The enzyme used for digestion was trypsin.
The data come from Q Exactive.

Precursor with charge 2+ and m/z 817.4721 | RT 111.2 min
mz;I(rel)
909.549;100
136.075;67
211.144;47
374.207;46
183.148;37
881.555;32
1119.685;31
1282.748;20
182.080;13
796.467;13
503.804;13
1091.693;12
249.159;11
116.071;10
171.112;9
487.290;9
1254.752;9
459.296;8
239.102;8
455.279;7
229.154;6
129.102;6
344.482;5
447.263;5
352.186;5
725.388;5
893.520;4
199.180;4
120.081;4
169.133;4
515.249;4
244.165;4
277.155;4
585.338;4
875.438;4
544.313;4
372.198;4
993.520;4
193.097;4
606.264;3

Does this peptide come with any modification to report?
No modification to report.

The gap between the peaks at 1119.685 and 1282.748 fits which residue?
For a gap of 163.063, the match is tyrosine (Y), with residue mass 163.063.

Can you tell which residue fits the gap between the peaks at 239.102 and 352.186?
Delta = 113.084; match: leucine or isoleucine (L/I) (residue mass 113.084).

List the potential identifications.
GGTRPITLIPIYIGY, 99%

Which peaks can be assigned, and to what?
136.075 = immonium Y; 171.112 = internal IG; 182.080 = y1; 183.148 = internal PI-CO; 211.144 = internal PI; 239.102 = y2; 249.159 = internal IY-CO; 277.155 = internal IY; 352.186 = y3; 372.198 = b4; 374.207 = internal PIY; 455.279 = b9²⁺; 487.290 = internal IPIY; 503.804 = b10²⁺; 515.249 = y4; 544.313 = internal PIYIG; 725.388 = y6; 796.467 = b8; 881.555 = a9; 909.549 = b9; 1091.693 = a11; 1119.685 = b11; 1254.752 = a12; 1282.748 = b12

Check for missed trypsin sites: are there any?
There are none.

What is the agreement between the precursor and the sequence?
That is an error of +3.5 ppm, since the calculated m/z is 817.4692.

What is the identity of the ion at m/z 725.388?
The annotation at m/z 725.388 is y6, which stands for the last 6 residues (PIYIGY), charge 1+.

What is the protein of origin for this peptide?
Glycerol-3-phosphate acyltransferase (plsB, P58130, Escherichia coli), residues 412 to 426.